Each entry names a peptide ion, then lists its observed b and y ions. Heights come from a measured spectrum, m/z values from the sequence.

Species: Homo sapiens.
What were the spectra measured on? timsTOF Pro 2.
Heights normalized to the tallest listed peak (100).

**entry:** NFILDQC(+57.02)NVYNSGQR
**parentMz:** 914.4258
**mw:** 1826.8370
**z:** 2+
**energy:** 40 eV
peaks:
262.119:39 b2
303.178:23 y2
360.199:36 y3
375.203:61 b3
447.231:27 y4
488.287:62 b4
561.274:65 y5
603.314:20 b5
724.337:100 y6
731.372:62 b6
823.406:16 y7
891.403:7 b7
937.449:25 y8
1097.479:39 y9
1104.514:37 b9
1225.538:17 y10
1267.578:8 b10
1340.565:46 y11
1453.649:29 y12
1566.733:20 y13

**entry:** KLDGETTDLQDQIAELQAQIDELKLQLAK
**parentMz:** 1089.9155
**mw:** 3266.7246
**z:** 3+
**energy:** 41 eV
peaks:
357.213:60 b3
459.293:53 y4
543.277:14 b5
572.377:69 y5
729.360:84 b13(2+)
805.977:36 y14(2+)
829.399:53 b15(2+)
973.484:18 b9
1026.589:66 y18(2+)
1057.625:100 y9
1106.061:58 b20(2+)
1170.709:57 y10
1216.569:35 b11
1344.628:30 b12
1456.267:32 y26(2+)

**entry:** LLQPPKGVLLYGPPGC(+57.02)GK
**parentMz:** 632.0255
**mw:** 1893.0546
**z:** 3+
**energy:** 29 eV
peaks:
308.150:28 y6(2+)
355.234:16 b3
418.192:30 y8(2+)
473.808:60 b9(2+)
518.239:21 y5
615.292:100 y6
672.313:37 y7
721.895:7 y14(2+)
770.421:31 y15(2+)
833.524:17 b8
835.377:16 y8
946.608:8 b9
948.461:30 y9
1217.635:17 y12
1279.777:15 b12
1442.782:15 y14

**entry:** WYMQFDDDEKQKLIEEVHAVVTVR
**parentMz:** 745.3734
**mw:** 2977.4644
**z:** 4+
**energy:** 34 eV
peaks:
350.150:100 b2
375.235:15 y3
391.238:73 y7(2+)
440.772:86 y8(2+)
474.303:75 y4
644.409:42 y6
746.946:53 y13(2+)
781.468:14 y7
810.975:62 y14(2+)
1009.579:33 y9
1099.509:14 b17(2+)
1112.084:53 y19(2+)
1185.619:58 y20(2+)

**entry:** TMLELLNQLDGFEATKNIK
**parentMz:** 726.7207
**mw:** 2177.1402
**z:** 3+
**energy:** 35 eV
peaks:
233.095:45 b2
302.195:14 y5(2+)
346.180:75 b3
374.240:60 y3
402.235:40 y7(2+)
475.222:70 b4
502.335:100 y4
603.382:81 y5
674.420:71 y6
701.390:16 b6
739.386:61 y13(2+)
795.928:66 y14(2+)
803.462:13 y7
852.470:26 y15(2+)
916.991:27 y16(2+)
959.983:13 b17(2+)
973.533:48 y17(2+)
1007.552:55 y9
1039.054:60 y18(2+)
1122.579:14 y10
1235.663:55 y11
1363.722:34 y12
1477.765:14 y13

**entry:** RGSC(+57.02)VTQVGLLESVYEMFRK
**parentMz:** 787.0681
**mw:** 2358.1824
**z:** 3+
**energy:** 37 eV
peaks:
331.158:34 b6(2+)
395.187:8 b7(2+)
437.218:40 y6(2+)
444.721:8 b8(2+)
450.282:19 y3
461.193:42 b4
473.232:100 b9(2+)
486.752:79 y7(2+)
529.774:41 b10(2+)
530.268:31 y8(2+)
560.261:24 b5
581.323:51 y4
586.316:36 b11(2+)
594.790:44 y9(2+)
650.838:38 b12(2+)
651.332:16 y10(2+)
661.309:57 b6
694.354:19 b13(2+)
710.365:42 y5
736.384:36 y12(2+)
789.367:24 b7
873.429:38 y6
888.436:30 b8
945.457:39 b9
972.497:51 y7
1058.541:25 b10
1059.529:49 y8
1102.048:15 y19(2+)
1171.625:18 b11
1188.572:32 y9
1300.668:17 b12
1301.656:27 y10
1387.700:9 b13
1414.740:15 y11

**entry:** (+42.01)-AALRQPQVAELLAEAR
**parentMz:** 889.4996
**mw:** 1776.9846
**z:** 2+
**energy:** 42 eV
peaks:
246.156:53 y2
454.277:49 b4
559.320:60 y5
582.336:93 b5
672.404:23 y6
906.516:23 b8
971.552:56 y9
1106.595:84 b10
1196.663:23 y11
1219.679:49 b11
1324.722:100 y12
1532.843:74 b14
1603.880:60 b15

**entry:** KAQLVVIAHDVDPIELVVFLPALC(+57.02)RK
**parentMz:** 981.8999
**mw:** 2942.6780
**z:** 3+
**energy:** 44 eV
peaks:
429.255:19 y7(2+)
441.282:55 b4
463.245:52 y3
480.803:28 b9(2+)
502.789:8 y8(2+)
538.317:53 b10(2+)
540.350:32 b5
552.323:39 y9(2+)
587.851:47 b11(2+)
639.419:40 b6
645.364:54 b12(2+)
693.891:17 b13(2+)
722.921:48 y12(2+)
744.419:100 y6
750.433:29 b14(2+)
752.503:48 b7
814.954:44 b15(2+)
823.540:41 b8
827.989:38 y14(2+)
857.503:8 y7
871.496:20 b16(2+)
921.030:18 b17(2+)
960.599:39 b9
970.564:9 b18(2+)
992.550:19 y17(2+)
1004.571:67 y8
1044.099:22 b19(2+)
1061.080:47 y18(2+)
1096.599:19 y19(2+)
1100.641:10 b20(2+)
1103.639:49 y9
1153.141:17 y20(2+)
1174.694:9 b11
1202.675:62 y21(2+)
1202.708:23 y10
1252.209:21 y22(2+)
1289.721:37 b12
1308.751:42 y23(2+)
1315.792:25 y11
1321.243:48 b24(2+)
1372.780:31 y24(2+)
1444.834:20 y12
1499.858:40 b14
1654.971:19 y14